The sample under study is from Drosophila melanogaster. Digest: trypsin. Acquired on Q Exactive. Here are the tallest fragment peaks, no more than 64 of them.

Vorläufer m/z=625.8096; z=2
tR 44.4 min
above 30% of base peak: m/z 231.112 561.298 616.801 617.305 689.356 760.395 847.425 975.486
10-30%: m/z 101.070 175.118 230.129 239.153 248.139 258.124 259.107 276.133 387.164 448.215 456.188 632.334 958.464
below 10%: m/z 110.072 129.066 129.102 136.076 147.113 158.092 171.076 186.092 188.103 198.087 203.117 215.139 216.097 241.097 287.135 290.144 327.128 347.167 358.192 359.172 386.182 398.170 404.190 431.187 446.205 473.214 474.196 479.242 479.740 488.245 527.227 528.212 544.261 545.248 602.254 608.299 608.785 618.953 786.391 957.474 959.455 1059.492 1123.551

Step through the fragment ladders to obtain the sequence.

The uncharged mass of the precursor at m/z 625.8096 (2+) is 1249.605 Da.

y fragments, read from the C-terminus, starting with one water and one proton (19.018):
y1 175.118: +156.100 = R
y2 290.144: +115.026 = D
y3 347.167: +57.023 = G
y4 448.215: +101.048 = T
y5 561.298: +113.083 = L/I
y6 632.334: +71.036 = A
y7 689.356: +57.022 = G
y8 760.395: +71.039 = A
y9 847.425: +87.030 = S
y10 975.486: +128.061 = Q
From the final y ion to the full peptide (MH+): 275.13 = tentatively F + Q, or K + M(+15.99), order unknown

Start at 1.007 (a proton) and follow the b series from the N-terminus:
b2 276.133: +275.126 = tentatively F + Q, or K + M(+15.99), order unknown
b3 404.190: +128.057 = Q

Sequence with mass gaps: (275.126 Da)QSAGALTGDR. Read L as L or I.

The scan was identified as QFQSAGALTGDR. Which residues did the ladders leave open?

- QF: calculated 275.127, observed 275.126
Its calculated mass is 1249.605 Da, and the precursor gives 1249.605.

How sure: 0.99
Peak annotations: y1 175.118 | y2 290.144 | y3 347.167 | y4 448.215 | y5 561.298 | y6 632.334 | y7 689.356 | y8 760.395 | y9 847.425 | y10 975.486 | y10++ 488.245 | b2 276.133 | b3 404.190 | y1-NH3 158.092 | y4-NH3 431.187 | y10-H2O 957.474 | y10-NH3 958.464 | y10-H2O++ 479.242 | b2-H2O 258.124 | b2-NH3 259.107 | b3-H2O 386.182 | b3-NH3 387.164 | b4-H2O 473.214 | b4-NH3 474.196 | b6-NH3 602.254 | a1 101.070 | a2 248.139 | precursor-H2O++ 616.801 | internal AG 129.066 | internal QS-CO 188.103 | internal QS-H2O 198.087 | internal LT 215.139 | internal QS 216.097 | internal QSA 287.135